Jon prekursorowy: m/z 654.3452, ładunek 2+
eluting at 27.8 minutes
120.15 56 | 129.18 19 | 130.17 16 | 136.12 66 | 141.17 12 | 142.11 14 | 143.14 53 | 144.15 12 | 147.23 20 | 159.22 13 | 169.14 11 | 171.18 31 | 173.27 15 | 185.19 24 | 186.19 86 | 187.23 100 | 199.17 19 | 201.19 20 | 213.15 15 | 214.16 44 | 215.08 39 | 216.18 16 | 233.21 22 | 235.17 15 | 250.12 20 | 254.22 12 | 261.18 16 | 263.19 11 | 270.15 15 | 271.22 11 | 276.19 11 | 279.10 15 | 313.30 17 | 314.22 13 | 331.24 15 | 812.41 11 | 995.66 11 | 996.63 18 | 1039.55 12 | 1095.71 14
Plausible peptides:
* NVVALVSGEYEK: 0.90
Mods: none
Elemental formula: C58H94N14O20
Theoretical neutral mass: 1306.6769 Da
Error: -0.8 ppm
Matched intensity: 28%
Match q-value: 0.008
Organism: Apis mellifera
Observed mass: 1306.676 Da
Peak annotations: 129.18 y1-H2O+; 136.12 imm Y; 147.23 y1+; 186.19 a2+; 214.16 b2+; 276.19 y2+; 313.30 b3+; 995.66 y9+

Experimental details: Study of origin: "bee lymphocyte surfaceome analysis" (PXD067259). Organism(s): Apis mellifera. Hemolymph hemocytes pelleted, washed with EDTA-DPBS or EDTA-ABC, cell-surface shaving with trypsin 1 h at 37°C, supernatant further digested 16 h, Omix tip cleanup; nano LC (uPAC column) on Orbitrap Exploris 240, 60 min DDA shotgun. Experimental condition: material: hemocytes; extract: cell-surface tryptic shaving peptides. Protease for the digest: trypsin. Tandem mass spectra were obtained on Orbitrap Exploris 240 by means of HCD fragmentation. The fragment scans are low resolution (about ±0.5 m/z).